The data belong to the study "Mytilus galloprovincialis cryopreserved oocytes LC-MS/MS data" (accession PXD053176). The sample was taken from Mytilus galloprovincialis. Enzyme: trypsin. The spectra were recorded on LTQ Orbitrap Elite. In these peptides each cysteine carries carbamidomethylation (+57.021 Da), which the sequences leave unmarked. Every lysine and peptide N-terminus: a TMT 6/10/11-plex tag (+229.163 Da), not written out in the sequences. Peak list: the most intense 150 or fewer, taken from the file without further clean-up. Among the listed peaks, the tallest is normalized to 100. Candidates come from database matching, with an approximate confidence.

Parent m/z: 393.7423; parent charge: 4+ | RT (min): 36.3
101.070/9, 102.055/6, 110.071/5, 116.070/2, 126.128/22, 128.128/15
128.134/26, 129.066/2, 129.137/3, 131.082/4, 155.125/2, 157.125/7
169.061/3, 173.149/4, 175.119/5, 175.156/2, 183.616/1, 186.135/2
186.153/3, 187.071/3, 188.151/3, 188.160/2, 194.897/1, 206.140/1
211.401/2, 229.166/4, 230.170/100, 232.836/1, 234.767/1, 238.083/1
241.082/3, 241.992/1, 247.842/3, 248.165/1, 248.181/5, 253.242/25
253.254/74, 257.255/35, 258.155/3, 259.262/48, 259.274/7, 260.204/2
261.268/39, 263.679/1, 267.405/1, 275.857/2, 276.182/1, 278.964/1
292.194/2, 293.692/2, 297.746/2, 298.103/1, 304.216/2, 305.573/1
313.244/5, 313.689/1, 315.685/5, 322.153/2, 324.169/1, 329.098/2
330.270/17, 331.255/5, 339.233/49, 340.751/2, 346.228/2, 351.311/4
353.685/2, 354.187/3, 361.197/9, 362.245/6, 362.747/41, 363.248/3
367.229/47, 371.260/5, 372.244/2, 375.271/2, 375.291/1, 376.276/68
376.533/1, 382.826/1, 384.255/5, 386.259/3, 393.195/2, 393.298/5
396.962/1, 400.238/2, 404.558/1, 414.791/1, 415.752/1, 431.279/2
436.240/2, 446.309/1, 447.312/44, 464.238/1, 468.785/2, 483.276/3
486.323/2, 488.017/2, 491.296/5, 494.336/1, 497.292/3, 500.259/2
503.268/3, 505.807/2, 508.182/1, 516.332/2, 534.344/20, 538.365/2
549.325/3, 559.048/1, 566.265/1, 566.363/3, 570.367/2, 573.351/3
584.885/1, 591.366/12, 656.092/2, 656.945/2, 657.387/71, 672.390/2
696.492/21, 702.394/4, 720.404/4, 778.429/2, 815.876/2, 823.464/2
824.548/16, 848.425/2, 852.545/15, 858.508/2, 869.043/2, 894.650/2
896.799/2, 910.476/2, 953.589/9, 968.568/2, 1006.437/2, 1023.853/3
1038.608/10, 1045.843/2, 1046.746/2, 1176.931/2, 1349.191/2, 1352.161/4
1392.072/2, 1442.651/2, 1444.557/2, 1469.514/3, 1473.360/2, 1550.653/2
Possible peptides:
1. HKQEGSAK | 0.99
Mods: only the fixed ones
Formula: C60[13C]12H121N16[15N]3O19
Calculated mass: 1570.9400 Da
Error: +0.1 ppm
Share of listed intensity explained: 48%
Bonds covered: 7 of 7
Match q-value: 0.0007
Residues the ladder does not order: none
Ion assignments:
101.070,Q immonium
102.055,E immonium
110.071,H immonium
126.128,reporter ion
128.128,reporter ion
128.134,reporter ion
129.137,reporter ion
230.170,whole tag
339.233,a1
362.747,b2²⁺
363.248,b2²⁺ iso1
367.229,b1
376.276,y1
447.312,y2
491.296,b4²⁺
516.332,y3-H2O
534.344,y3
573.351,y4-H2O
591.366,y4
672.390,int(KQEG)
696.492,a2
702.394,y5-H2O
720.404,y5
824.548,a3
852.545,b3
1038.608,b5